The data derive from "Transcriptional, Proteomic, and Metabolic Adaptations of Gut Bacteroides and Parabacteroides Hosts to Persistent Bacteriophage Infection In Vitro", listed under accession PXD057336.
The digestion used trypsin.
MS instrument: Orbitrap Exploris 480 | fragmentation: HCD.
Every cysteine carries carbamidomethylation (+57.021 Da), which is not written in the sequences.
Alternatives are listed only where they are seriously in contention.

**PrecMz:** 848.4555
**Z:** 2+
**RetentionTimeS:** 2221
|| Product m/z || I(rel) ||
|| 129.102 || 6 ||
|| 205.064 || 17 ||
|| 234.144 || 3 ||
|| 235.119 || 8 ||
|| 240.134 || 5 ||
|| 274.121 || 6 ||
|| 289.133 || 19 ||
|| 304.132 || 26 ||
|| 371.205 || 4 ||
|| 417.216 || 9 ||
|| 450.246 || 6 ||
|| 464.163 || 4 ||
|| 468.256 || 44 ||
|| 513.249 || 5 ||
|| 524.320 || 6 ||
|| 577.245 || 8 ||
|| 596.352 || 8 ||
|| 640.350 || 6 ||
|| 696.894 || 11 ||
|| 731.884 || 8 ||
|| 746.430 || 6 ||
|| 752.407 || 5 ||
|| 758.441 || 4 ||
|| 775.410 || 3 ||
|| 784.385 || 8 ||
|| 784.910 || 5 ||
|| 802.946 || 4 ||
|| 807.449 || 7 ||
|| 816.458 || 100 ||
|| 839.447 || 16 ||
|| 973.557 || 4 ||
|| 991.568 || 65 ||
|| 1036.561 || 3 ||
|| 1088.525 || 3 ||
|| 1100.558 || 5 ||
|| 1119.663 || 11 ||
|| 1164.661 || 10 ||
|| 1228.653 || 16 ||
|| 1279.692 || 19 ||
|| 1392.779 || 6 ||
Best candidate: GM[Oxidation]VLCKPGQIKPHSK, very strong
Modified residues: oxidation on M2
Molecular formula: C73H126N22O20S2
Precursor error: +0.3 ppm
Matched intensity: 93%
Backbone bonds with an ion: 9 of 14
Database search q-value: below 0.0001
Precursor neutral mass: 1694.896 Da
Residues the ladder does not order: G1-M2, P7-I10, S14-K15
Assigned peaks: 816.458: precursor-CH4SO^2 | 991.568: y9 | 468.256: y4 | 304.132: b3 | 1279.692: y11 | 289.133: CK internal | 205.064: b2 | 1228.653: b11 | 839.447: precursor-H2O^2 | 1119.663: y10 | 696.894: y12^2 | 1164.661: b11-CH4SO | 417.216: b4 | 596.352: y5 | 235.119: PH internal | 577.245: b5 | 784.385: b7-H2O | 731.884: b13^2 | 1392.779: y12 | 129.102: y1-H2O | 640.350: y11^2 | 524.320: PGQIK internal | 274.121: LC internal | 746.430: y13^2 | 450.246: y4-H2O | 513.249: b5-CH4SO | 240.134: b3-CH4SO | 1100.558: b10 | 973.557: y9-H2O | 371.205: y3 | 234.144: y2 | 1036.561: b10-CH4SO